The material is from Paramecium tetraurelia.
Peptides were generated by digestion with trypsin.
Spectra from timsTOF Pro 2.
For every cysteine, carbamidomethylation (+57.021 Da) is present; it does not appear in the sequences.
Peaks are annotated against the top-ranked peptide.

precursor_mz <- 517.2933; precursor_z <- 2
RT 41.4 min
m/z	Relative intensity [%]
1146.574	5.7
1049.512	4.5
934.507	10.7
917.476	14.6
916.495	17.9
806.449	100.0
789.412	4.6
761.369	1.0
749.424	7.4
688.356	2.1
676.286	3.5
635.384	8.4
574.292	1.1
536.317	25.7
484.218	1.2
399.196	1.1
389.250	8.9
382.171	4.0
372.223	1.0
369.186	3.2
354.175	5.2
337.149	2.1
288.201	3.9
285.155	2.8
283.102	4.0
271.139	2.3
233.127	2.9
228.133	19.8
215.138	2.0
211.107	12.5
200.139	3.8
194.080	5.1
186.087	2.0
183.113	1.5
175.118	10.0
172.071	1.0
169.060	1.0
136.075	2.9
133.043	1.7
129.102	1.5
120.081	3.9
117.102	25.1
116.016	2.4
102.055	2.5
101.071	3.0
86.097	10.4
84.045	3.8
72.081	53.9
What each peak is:
- 175.118: y1+ +R
- 288.201: y2+ +I
- 389.250: y3+ +T
- 536.317: y4+ +F
- 635.384: y5+ +V
- 749.424: y6+ +N
- 806.449: y7+ +G
- 934.507: y8+ +Q
- 228.133: b2+ +VQ
- 285.155: b3+ +G
- 399.196: b4+ +N
- 372.223: y3-NH3+
- 916.495: y8-H2O+
- 917.476: y8-NH3+
- 211.107: b2-NH3+
- 382.171: b4-NH3+
- 200.139: a2+
- 172.071: internal GN
- 186.087: internal QG
- 215.138: internal TI
- 271.139: internal GNV
- 72.081: imm. V
- 84.045: imm. Q-NH3
- 86.097: imm. L/I
- 101.071: imm. Q
- 120.081: imm. F
Plausible peptides:
- VQGNVFTIR: 99%
PTMs: none | Error: +0.4 ppm | Bond coverage: 8 of 8 | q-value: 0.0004 | From protein: Chromosome undetermined scaffold_20, whole genome shotgun sequence (KdB2, Q3SD85) | Position in protein: 215-223 | Protein's organism: Paramecium tetraurelia | Measured neutral mass: 1032.572 Da | Order not shown by the fragments: none